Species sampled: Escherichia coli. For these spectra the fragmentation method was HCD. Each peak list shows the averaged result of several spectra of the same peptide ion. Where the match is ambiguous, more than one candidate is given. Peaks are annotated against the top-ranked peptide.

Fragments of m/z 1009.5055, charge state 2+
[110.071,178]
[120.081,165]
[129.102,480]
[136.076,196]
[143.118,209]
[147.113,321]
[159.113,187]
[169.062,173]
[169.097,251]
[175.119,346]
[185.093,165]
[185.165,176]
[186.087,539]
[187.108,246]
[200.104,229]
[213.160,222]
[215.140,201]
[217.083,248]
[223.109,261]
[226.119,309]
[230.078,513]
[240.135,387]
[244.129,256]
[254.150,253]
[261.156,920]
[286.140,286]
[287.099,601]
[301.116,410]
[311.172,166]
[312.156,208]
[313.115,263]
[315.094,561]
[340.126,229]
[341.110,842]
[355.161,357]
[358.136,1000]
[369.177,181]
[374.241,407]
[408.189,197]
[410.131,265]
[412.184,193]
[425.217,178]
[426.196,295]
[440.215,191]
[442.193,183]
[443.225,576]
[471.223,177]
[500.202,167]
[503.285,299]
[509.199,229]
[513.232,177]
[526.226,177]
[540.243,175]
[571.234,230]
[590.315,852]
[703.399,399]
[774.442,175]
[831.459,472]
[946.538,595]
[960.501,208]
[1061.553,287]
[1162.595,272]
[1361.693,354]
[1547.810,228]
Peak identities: 147.113 [y(1)], 261.156 [y(2)], 374.241 [y(3)], 503.285 [y(4)], 590.315 [y(5)], 703.399 [y(6)], 774.442 [y(7)], 831.459 [y(8)], 960.501 [y(9)], 1061.553 [y(10)], 1162.595 [y(11)], 1361.693 [y(13)], 186.087 [b(2)], 301.116 [b(3)], 358.136 [b(4)], 471.223 [b(5)], 129.102 [y(1)-18], 244.129 [y(2)-17], 169.062 [b(2)-17], 340.126 [b(4)-18], 341.110 [b(4)-17], 540.243 [b(6)-18], 443.225 [a(5)], 159.113 [internal SV-28], 169.097 [internal SV-18], 187.108 [internal SV], 200.104 [internal AQ], 217.083 [internal SE], 230.078 [internal ND], 286.140 [internal DGI], 287.099 [internal NDG]
Proposed peptide: ANDGISVAQTTEGALSEINK, probability 0.99
Chemical formula: C83H140N24O34; Intensity explained: 60%; Bond coverage: 16 of 19; Residues the ladder does not order: A1-N2, S6-V7, A8-Q9